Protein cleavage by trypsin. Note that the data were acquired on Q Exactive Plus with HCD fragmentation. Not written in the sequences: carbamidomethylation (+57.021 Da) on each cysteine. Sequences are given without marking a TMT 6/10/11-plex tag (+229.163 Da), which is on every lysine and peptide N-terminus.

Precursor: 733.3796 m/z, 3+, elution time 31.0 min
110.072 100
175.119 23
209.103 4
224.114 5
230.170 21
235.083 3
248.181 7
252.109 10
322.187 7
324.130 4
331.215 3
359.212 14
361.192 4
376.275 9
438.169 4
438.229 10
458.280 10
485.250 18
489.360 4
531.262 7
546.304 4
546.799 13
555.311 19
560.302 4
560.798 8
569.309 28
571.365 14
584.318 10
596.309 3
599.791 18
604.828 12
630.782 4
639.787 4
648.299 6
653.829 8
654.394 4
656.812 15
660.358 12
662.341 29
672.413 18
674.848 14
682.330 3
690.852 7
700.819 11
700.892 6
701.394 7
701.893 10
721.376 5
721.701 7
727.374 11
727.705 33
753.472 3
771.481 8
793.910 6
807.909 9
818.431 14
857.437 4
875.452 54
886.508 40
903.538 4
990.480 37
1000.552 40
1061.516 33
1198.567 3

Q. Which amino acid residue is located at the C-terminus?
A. Arginine, i.e. R.

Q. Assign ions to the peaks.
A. y1 175.12, y2 322.19, y3 485.25, y4 584.32, y5 721.38, y5^2+ 361.19, y6 818.43, y7 875.45, y7^2+ 438.23, y8 990.48, y9 1061.52, y9^2+ 531.26, y10 1198.57, y10^2+ 599.79, y11^2+ 656.81, b1 359.21, b2 458.28, b3 571.37, b4 672.41, b5 771.48, b6 886.51, b7 1000.55, b8^2+ 569.31, b9^2+ 604.83, b10^2+ 662.34, b11^2+ 690.85, b13^2+ 807.91, b14^2+ 857.44, y11-NH3^2+ 648.30, b5-H2O 753.47, b8-H2O^2+ 560.30, b8-NH3^2+ 560.80, b9-NH3^2+ 596.31, b10-NH3^2+ 653.83, a1 331.22, prec-H2O^3+ 727.37, prec-NH3^3+ 727.71, int HA 209.10, int NH-CO 224.11, int NH 252.11, int HAD 324.13, imm(H) 110.07, cleaved tag 230.17

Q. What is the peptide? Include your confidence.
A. EVLTVDNHADGPHVYFR
Chance of being right: 99%

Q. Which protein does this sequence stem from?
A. Pre-heme d1 synthase (ahbC, A0A6P1ZKS9), residues 255 to 271.